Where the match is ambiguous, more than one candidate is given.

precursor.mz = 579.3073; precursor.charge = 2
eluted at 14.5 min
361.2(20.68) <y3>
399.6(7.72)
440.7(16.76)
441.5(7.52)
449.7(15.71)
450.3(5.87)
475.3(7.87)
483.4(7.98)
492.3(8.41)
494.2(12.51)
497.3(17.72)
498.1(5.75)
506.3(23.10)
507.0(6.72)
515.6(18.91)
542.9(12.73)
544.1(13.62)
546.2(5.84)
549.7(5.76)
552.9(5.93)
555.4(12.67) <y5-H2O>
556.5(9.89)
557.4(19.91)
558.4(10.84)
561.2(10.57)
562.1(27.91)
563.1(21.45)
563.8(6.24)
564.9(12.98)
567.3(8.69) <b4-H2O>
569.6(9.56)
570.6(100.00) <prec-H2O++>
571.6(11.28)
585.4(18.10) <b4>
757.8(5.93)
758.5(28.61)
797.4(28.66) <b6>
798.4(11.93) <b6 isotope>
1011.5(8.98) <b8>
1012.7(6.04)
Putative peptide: YRQHPDTLK, weak, 45% or YRQHPDTIK, weak, 45%
I/L variants: identical fragment masses.

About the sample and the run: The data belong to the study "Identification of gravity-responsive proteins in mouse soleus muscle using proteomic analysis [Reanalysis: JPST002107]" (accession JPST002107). The sample comes from Mus musculus. Proteomic study of mouse soleus muscle under altered gravity (spaceflight, hypergravity and hindlimb unloading) to find gravity-responsive proteins linked to muscle and bone loss. Muscles from male C57BL/6J mice were analysed against matched controls, and soluble and insoluble protein fractions appear to have been measured separately. Digestion: trypsin. The fragmentation method was CID, and the measurements were made on LTQ Orbitrap Elite. Fragment masses are of low resolution, good to about 0.5 m/z.